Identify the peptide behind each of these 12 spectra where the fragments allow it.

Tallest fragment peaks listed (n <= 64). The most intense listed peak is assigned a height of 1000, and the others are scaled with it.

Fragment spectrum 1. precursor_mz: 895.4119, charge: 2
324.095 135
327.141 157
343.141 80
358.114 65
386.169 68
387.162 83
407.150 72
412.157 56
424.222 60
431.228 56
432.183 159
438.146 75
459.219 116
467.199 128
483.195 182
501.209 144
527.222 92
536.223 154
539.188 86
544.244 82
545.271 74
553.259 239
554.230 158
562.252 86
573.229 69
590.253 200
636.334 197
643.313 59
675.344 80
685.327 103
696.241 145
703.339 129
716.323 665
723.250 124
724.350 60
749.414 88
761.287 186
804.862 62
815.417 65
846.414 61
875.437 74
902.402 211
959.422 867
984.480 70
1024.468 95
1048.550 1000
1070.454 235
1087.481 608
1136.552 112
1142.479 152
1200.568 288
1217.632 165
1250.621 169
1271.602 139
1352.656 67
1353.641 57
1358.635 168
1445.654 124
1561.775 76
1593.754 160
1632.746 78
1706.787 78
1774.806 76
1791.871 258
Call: ASWSSAIQGWYNEYK (confidence 99%)
Cleavages seen: 9 of 14
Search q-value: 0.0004
Neutral mass: 1788.809 Da
Order not shown by the fragments: A1-W3, N12-K15
Annotation:
y7: 959.422
y5: 716.323
y8: 1087.481
y9: 1200.568
y4: 553.259
y8-17: 1070.454
y6: 902.402
b6: 590.253
y11: 1358.635
b4: 432.183
b3-18: 327.141
b5-18: 501.209
y10: 1271.602
b7: 703.339
y12: 1445.654
b7-18: 685.327
y8^2+: 544.244
a7: 675.344

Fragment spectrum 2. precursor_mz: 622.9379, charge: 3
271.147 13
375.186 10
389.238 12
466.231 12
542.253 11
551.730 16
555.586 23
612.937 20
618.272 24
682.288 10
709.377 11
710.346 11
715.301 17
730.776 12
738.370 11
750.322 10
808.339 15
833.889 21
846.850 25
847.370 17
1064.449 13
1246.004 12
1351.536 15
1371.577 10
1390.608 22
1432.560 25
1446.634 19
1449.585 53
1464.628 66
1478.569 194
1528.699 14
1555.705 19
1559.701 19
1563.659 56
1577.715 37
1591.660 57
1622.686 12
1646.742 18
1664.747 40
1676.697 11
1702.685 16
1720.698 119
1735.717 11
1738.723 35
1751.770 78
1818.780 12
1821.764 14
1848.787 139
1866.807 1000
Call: DSSITQGPSFAYGELEK and a calcium ion in place of two protons (+37.947 Da), position not fixed by the fragments (confidence 90%)
Neutral mass: 1865.792 Da
Annotation:
p: 1866.807
b14: 1478.569
b16: 1720.698
y16: 1751.770
y13: 1464.628
b15: 1591.660
a15: 1563.659
y15: 1664.747
y14: 1577.715
y11^2+: 618.272
y15^3+: 555.586
y13-18: 1446.634
y14-18: 1559.701
y15-18: 1646.742
b16-18: 1702.685
y3: 389.238
y12^2+: 682.288

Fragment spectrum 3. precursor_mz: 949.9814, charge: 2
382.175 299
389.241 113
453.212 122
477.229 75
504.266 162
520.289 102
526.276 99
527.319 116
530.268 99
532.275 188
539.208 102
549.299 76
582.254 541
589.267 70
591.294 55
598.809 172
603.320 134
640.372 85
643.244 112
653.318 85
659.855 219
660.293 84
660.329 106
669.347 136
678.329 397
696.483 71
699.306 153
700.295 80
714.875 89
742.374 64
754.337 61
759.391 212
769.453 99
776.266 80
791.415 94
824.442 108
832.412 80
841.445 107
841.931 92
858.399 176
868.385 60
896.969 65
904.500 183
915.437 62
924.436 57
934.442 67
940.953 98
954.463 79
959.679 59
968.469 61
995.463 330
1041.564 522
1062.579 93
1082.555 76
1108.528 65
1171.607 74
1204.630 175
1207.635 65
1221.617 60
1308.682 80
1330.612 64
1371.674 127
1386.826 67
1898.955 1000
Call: AFYAELYHIISSN[Deamidated]LEK (confidence 98%)
Cleavages seen: 11 of 15
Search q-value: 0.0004
Neutral mass: 1897.948 Da
Order not shown by the fragments: A1-Y3, L14-K16
Annotation:
p: 1898.955
b5: 582.254
y9: 1041.564
y6: 678.329
b8: 995.463
b3: 382.175
y13^2+: 759.391
y8: 904.500
b7: 858.399
y10: 1204.630
y4: 504.266
b4: 453.212
y3: 389.241
y6-18: 660.329
y7: 791.415
y12-18^2+: 714.875
b11: 1308.682
y14-17^2+: 832.412
b9: 1108.528
b10: 1221.617
y5: 591.294

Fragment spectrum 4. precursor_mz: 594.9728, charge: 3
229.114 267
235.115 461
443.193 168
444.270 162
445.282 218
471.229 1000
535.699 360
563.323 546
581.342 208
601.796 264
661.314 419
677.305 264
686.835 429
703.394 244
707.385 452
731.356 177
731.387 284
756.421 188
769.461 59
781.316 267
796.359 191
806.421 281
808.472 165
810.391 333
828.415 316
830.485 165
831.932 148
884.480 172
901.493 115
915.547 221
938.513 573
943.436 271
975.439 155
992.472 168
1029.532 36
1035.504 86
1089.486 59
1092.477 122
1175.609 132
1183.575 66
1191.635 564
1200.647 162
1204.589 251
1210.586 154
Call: unknown
Neutral mass: 1781.897 Da

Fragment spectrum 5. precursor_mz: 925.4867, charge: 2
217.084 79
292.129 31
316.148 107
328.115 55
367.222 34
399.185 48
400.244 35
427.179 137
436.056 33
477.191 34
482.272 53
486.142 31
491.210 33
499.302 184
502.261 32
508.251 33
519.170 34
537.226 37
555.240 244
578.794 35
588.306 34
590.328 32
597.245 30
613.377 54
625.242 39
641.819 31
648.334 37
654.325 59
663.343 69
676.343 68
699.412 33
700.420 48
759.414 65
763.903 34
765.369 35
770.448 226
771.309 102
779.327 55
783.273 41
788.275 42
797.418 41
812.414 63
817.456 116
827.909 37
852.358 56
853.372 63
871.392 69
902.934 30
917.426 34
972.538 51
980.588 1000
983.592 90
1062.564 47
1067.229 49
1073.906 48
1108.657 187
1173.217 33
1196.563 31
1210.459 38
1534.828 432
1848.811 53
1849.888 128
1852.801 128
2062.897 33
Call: TDVPDDVQPIASLPGVAR (confidence 90%)
Cleavages seen: 7 of 17
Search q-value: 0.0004
Neutral mass: 1848.959 Da
Order not shown by the fragments: T1-D2, P4-V7, P9-I10, S12-L13, P14-R18
Annotation:
y10: 980.588
y15: 1534.828
internal PDDVQ: 555.240
y8: 770.448
y11: 1108.657
y5: 499.302
y16^2+: 817.456
b3: 316.148
b2: 217.084
y15-17^2+: 759.414
b8-17: 853.372
b8-18: 852.358
internal PDD: 328.115
y5-17: 482.272
b6-18: 625.242
y7: 699.412

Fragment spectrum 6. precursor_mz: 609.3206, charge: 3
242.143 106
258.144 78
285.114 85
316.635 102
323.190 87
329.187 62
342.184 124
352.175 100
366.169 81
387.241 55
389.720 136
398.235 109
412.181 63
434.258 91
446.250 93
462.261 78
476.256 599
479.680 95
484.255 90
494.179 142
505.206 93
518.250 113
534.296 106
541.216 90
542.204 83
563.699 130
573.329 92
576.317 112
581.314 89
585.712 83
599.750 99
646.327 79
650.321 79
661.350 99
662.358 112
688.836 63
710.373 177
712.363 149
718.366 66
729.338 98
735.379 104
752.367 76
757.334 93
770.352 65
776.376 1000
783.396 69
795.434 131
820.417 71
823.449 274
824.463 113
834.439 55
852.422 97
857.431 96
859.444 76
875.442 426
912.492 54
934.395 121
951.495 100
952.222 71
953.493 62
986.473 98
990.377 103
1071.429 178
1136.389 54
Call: KAHLMEIQVN[Deamidated]GGTVAEK (confidence 90%)
Cleavages seen: 7 of 16
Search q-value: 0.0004
Neutral mass: 1824.940 Da
Order not shown by the fragments: K1-L4, G11-K17
Annotation:
y8: 776.376
b8^2+: 476.256
y9: 875.442
b7: 823.449
b6: 710.373
b8: 951.495
y7: 661.350
y10-17: 986.473
y9-18: 857.431
b5: 581.314
y2-18: 258.144
y13^2+: 688.836
y3-18: 329.187

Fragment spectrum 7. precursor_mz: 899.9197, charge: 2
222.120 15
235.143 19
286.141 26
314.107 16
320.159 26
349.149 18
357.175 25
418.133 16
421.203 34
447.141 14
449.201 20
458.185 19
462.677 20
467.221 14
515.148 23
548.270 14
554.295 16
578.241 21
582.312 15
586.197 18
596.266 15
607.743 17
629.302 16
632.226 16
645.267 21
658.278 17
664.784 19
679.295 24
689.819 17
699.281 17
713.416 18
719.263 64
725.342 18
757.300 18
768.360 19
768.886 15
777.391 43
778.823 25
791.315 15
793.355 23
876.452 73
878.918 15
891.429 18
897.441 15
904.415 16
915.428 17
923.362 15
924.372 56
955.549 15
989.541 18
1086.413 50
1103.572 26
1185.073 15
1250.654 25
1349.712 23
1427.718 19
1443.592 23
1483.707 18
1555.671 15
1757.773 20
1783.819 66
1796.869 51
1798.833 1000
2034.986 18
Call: none found
Neutral mass: 1797.825 Da

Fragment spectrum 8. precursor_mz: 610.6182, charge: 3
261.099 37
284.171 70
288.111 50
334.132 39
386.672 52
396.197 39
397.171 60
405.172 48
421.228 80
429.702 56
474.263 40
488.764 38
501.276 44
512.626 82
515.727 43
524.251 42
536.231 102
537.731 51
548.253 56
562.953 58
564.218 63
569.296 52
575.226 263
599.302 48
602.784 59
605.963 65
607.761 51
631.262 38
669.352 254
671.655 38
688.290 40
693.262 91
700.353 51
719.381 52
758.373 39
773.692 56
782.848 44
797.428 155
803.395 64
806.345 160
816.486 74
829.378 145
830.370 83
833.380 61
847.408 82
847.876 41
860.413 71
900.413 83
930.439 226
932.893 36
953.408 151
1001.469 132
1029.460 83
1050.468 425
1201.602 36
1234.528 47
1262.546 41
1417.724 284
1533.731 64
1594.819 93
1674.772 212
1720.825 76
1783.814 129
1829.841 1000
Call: C[Pyro-carbamidomethyl]STSRLLEAC[Carbamidomethyl]TFHKH (confidence 70%)
Neutral mass: 1828.833 Da
Annotation:
p: 1829.841
b5: 575.226
y5: 669.352
b8: 930.439
b14: 1674.772
y6: 829.378
b9: 1001.469
y7: 900.413
y8: 1029.460
y3: 421.228
y2: 284.171
y14^3+: 562.953
b5^2+: 288.111
b11: 1262.546

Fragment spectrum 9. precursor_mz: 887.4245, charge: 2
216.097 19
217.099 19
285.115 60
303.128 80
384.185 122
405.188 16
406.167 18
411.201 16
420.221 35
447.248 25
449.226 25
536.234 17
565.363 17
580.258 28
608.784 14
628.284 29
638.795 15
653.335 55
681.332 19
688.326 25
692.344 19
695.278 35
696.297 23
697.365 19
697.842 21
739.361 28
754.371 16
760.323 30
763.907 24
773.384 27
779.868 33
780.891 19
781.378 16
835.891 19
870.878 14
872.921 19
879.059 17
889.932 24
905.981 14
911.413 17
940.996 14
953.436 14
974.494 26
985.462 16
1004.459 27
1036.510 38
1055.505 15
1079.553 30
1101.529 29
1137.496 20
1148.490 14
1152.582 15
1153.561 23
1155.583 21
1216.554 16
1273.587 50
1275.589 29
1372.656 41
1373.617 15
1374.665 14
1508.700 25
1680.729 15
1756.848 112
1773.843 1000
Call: SQSVVGDVLEFGNSWK + a sodium ion in place of a proton (+21.982 Da) (site open) (confidence 90%)
Neutral mass: 1772.834 Da
Annotation:
p: 1773.843
b4-18: 384.185
b3: 303.128
b3-18: 285.115
y11: 1273.587
y12: 1372.656
b10: 1036.510
y3: 420.221
y14^2+: 779.868
y9: 1079.553
y11-18^2+: 628.284
b2: 216.097
y10: 1216.554
y10^2+: 608.784

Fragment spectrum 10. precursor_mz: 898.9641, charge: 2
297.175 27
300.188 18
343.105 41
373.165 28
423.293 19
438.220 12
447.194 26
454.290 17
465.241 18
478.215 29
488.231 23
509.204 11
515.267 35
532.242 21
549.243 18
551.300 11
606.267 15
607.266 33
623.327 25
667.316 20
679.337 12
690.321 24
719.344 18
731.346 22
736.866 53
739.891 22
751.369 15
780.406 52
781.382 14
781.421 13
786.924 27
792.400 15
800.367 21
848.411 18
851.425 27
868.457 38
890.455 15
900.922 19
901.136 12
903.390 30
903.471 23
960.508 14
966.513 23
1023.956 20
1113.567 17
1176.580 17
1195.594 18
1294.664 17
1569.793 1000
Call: INPPQAC[Carbamidomethyl]ILAIGASEDK (confidence 99%)
Cleavages seen: 8 of 16
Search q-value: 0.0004
Neutral mass: 1795.914 Da
Order not shown by the fragments: I1-N2, P4-A6, C7-I8, L9-A10, S14-K17
Annotation:
y15: 1569.793
y14^2+: 736.866
y4: 478.215
y3-18: 373.165
y9: 903.471
internal PPQAC[Carbamidomethyl]I: 667.316
y7: 719.344
y5: 549.243
y11: 1176.580
y6: 606.267
p-17^2+: 890.455
y13-18^2+: 679.337

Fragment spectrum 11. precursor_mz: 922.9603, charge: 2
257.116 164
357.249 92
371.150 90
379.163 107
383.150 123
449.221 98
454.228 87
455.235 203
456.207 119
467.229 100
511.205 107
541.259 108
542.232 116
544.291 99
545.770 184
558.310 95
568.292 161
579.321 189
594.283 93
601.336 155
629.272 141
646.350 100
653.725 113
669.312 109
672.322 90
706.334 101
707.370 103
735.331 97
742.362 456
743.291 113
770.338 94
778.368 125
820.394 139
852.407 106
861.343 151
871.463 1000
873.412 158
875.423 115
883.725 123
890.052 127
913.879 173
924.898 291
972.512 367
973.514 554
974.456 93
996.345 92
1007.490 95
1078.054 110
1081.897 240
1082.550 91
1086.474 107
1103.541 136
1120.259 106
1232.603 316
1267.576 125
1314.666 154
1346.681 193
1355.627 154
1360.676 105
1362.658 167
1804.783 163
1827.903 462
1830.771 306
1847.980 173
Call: AGELELEMTPQGTLAER (confidence 85%)
Cleavages seen: 5 of 16
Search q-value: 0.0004
Neutral mass: 1843.906 Da
Order not shown by the fragments: A1-L6, P10-Q11, G12-R17
Annotation:
y8: 871.463
b7: 742.362
y9: 972.512
y11: 1232.603
b8: 873.412
y10: 1103.541
y6: 646.350
b9: 974.456

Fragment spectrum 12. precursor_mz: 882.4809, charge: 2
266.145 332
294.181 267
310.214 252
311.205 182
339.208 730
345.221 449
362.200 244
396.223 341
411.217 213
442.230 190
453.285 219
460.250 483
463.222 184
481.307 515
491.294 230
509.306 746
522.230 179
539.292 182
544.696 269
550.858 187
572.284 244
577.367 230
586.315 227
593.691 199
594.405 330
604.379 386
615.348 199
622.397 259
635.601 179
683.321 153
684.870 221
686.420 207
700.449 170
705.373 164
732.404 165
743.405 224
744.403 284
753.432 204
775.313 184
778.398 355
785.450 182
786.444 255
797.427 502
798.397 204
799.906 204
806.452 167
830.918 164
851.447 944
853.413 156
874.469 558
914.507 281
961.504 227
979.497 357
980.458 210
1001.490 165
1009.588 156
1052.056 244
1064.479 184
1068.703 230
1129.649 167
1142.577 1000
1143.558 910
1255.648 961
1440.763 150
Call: GLGPALLYQFLMN[Deamidated]GIR (confidence 98%)
Cleavages seen: 8 of 15
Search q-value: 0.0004
Neutral mass: 1762.947 Da
Order not shown by the fragments: G1-L2, G3-A5, F10-M12, G14-R16
Annotation:
y9: 1142.577
y10: 1255.648
y7: 851.447
b6: 509.306
y14^2+: 797.427
y4: 460.250
y3: 345.221
b7-18: 604.379
y8: 979.497
b5: 396.223
b7: 622.397
b6-18: 491.294
y11^2+: 684.870
b8: 785.450

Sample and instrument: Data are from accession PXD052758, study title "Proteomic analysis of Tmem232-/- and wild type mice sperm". Taxon: Mus musculus. Proteolysis: trypsin. The mass spectrometer used for acquisition was timsTOF Pro. The software merged each recognised isotope cluster into one peak at charge 1.